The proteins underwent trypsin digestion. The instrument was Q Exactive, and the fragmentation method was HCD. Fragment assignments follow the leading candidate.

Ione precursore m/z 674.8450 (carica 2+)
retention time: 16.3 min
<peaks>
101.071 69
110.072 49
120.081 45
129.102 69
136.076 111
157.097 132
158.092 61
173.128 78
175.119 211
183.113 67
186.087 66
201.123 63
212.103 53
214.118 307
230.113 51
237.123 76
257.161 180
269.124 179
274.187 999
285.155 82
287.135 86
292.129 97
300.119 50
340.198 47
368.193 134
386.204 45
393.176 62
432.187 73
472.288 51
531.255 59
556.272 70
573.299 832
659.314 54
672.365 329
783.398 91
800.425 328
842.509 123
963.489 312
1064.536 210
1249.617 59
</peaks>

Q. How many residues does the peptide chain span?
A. Its length is 13 residues.

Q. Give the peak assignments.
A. 175.119: y1+ +R | 274.187: y2+ +V | 573.299: y5+ +PSD | 672.365: y6+ +V | 800.425: y7+ +Q | 963.489: y8+ +Y | 1064.536: y9+ +T | 1249.617: y12+ +GGA | 157.097: b2+ +VG | 214.118: b3+ +G | 285.155: b4+ +A | 386.204: b5+ +T | 158.092: y1-NH3+ | 257.161: y2-NH3+ | 556.272: y5-NH3+ | 783.398: y7-NH3+ | 368.193: b5-H2O+ | 531.255: b6-H2O+ | 659.314: b7-H2O+ | 129.102: a2+ | 186.087: internal GGA | 212.103: internal GAT-H2O | 230.113: internal GAT | 287.135: internal GGAT | 292.129: internal YQ | 300.119: internal PSD | 393.176: internal TYQ | 101.071: imm Q | 136.076: imm Y

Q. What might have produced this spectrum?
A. VGGATYQVPSDVR (near certain)

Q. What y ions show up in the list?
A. y1, y2, y5, y6, y7, y8, y9 and y12.

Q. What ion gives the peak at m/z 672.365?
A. The ion y6+ gives the peak at m/z 672.365; it corresponds to the last 6 residues (VPSDVR), charge 1+.